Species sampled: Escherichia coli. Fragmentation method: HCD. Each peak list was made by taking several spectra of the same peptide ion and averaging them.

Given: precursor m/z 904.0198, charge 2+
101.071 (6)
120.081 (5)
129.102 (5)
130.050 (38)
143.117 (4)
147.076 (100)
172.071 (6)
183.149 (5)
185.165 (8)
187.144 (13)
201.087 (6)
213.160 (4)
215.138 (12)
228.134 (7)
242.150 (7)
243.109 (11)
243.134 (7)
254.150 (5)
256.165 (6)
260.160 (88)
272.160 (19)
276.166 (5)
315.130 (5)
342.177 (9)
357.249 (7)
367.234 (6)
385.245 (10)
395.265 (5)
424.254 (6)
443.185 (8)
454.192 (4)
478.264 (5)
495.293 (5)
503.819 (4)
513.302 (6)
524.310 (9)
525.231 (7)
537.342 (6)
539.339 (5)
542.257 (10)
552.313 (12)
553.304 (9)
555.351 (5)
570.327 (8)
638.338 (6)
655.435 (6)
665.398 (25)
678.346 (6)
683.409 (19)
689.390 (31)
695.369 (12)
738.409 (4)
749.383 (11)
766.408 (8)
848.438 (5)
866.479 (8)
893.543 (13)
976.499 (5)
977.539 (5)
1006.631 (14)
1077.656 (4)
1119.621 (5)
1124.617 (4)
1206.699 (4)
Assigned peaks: 101.07 (imm. Q), 130.05 (y1-NH3), 147.08 (y1), 172.07 (int(NG)), 185.17 (int(VI-CO)), 187.14 (a2), 201.09 (int(AE)), 213.16 (int(VI)), 215.14 (b2), 228.13 (int(GAV)), 242.15 (y2-H2O), 243.11 (int(NGA)), 243.13 (y2-NH3), 254.15 (b3-H2O), 260.16 (y2), 272.16 (b3), 315.13 (int(AEN)), 342.18 (int(NGAV)), 357.25 (a4), 367.23 (b4-H2O), 385.25 (b4), 395.27 (int(PLIA)), 495.29 (b5-H2O), 513.30 (b5), 524.31 (int(PLIAE)), 552.31 (b6-H2O), 553.30 (b6-NH3), 570.33 (b6), 665.40 (b7-H2O), 683.41 (b7), 893.54 (b9), 1006.63 (b10), 1077.66 (b11), 1124.62 (y11), 1206.70 (b12)
Rank 1: TLGLQGLPLIAENGAVIQ
Assignment confidence: high, 99%
Next best: nothing close
Mods: none
Elemental formula: C81H139N21O25
Calculated monoisotopic mass: 1806.0251 Da
Bond coverage: 12 of 17
From protein: Mannosyl-3-phosphoglycerate phosphatase (yedP, P76329)
Residues: 60-77
Protein's organism: Escherichia coli
Order not shown by the fragments: T1-L2, P8-L9, N13-V16